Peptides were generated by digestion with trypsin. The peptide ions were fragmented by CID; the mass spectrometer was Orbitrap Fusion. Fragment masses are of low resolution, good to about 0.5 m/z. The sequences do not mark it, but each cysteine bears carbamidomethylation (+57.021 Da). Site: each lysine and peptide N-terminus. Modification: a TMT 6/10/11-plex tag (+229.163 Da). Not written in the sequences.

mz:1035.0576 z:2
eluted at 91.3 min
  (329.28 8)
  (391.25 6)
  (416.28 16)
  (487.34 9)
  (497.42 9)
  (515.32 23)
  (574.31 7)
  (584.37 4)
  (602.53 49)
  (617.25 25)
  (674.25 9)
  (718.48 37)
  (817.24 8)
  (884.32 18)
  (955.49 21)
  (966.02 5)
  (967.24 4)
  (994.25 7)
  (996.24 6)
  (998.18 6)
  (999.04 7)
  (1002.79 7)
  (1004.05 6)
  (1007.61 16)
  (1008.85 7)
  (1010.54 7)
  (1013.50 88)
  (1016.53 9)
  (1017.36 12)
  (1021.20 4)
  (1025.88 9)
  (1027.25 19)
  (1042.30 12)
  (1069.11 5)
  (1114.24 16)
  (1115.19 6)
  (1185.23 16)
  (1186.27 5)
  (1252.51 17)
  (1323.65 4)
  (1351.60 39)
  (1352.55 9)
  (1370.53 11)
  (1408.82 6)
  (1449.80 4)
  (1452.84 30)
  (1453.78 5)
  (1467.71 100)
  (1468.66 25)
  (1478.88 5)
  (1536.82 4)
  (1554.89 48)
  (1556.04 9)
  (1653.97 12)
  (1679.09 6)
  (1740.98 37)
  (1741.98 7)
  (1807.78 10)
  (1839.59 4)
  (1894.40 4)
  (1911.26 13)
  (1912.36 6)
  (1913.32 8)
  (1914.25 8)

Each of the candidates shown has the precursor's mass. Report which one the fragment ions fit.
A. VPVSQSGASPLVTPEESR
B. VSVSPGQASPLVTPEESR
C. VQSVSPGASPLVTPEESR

Answer: B
Matched fragment ions of the b and y series: 17 for A, 24 for B and 17 for C.

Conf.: 0.99
Peak assignments:
1467.71  y14
602.53  b4
1554.89  y15
1351.60  b12
718.48  y6
1740.98  y17
1452.84  b13
617.25  y5
1468.66  y14 M+1
515.32  b3
955.49  b8
884.32  b7
1252.51  b11
416.28  b2
1114.24  y10
1653.97  y16
1042.30  b9
1370.53  y13
1807.78  b16
487.34  a3
1025.88  parent-H2O++
1556.04  y15 M+1
1352.55  b12 M+1
497.42  b3-H2O
817.24  y7
329.28  b1
574.31  a4
1741.98  y17 M+1
1010.54  y9-NH3
1679.09  b15
391.25  y3
1115.19  y10 M+1
1453.78  b13 M+1
1323.65  a12
584.37  b4-H2O
1536.82  y15-H2O
1449.80  y14-H2O